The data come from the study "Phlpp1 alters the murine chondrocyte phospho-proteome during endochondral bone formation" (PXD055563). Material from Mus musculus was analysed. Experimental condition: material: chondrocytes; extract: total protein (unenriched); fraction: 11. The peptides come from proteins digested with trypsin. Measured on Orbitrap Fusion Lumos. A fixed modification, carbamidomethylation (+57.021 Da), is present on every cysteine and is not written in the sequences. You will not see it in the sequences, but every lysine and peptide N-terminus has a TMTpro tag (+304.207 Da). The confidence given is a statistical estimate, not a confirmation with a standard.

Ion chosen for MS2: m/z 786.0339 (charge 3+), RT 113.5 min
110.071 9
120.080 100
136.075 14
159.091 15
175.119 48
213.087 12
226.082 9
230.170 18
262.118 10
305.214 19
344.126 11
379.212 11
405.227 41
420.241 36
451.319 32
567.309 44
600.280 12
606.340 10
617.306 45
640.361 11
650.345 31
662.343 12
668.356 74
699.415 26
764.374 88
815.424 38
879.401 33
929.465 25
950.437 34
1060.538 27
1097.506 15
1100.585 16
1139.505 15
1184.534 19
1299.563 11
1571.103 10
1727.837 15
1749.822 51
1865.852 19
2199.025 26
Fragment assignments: 175.119 y1, 405.227 y3, 617.306 y5, 764.374 y6, 879.401 y7, 950.437 y8, 1097.506 y9, 1184.534 y10, 1299.563 y11, 420.241 b1, 567.309 b2, 668.356 b3, 815.424 b4, 929.465 b5, 600.280 y5-NH3, 650.345 b3-H2O, 640.361 a3, 213.087 int(PD), 262.118 int(FN), 344.126 int(PDM), 120.080 imm F, 305.214 intact tag
What it could be: {"DFTFNQDSFADFPDMVR": "99%"}
Chemical formula: C100[13C]7H151N23[15N]2O33S; Monoisotopic mass: 2355.0802 Da; Explained intensity: 69%; Bond coverage: 14 of 16; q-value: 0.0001; Species: Mus musculus; Order not shown by the fragments: P13-D14, M15-V16